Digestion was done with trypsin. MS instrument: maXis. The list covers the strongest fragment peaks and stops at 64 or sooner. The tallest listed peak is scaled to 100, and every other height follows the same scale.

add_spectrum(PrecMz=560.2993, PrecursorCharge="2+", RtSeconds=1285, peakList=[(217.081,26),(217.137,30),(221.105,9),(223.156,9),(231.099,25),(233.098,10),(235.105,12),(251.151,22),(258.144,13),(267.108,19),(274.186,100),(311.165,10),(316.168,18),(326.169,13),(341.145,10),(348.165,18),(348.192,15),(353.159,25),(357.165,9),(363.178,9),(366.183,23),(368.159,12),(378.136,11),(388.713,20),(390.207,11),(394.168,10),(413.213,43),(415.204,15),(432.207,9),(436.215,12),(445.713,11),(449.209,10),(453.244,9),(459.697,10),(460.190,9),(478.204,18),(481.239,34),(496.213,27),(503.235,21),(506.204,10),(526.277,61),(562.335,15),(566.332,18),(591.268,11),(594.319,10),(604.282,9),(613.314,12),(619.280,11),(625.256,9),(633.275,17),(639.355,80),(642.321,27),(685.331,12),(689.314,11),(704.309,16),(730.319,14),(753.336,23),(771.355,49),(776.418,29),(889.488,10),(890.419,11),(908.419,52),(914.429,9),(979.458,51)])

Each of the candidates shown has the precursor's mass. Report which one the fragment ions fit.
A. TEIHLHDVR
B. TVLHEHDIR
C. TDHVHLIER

Option A.

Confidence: 98%
Marked peaks: [(231.099, "b2"), (274.186, "y2"), (326.169, "b3-H2O"), (388.713, "y6^2"), (453.244, "a4"), (481.239, "b4"), (503.235, "int HLHD"), (526.277, "y4"), (566.332, "a5"), (594.319, "b5"), (639.355, "y5"), (776.418, "y6"), (889.488, "y7")]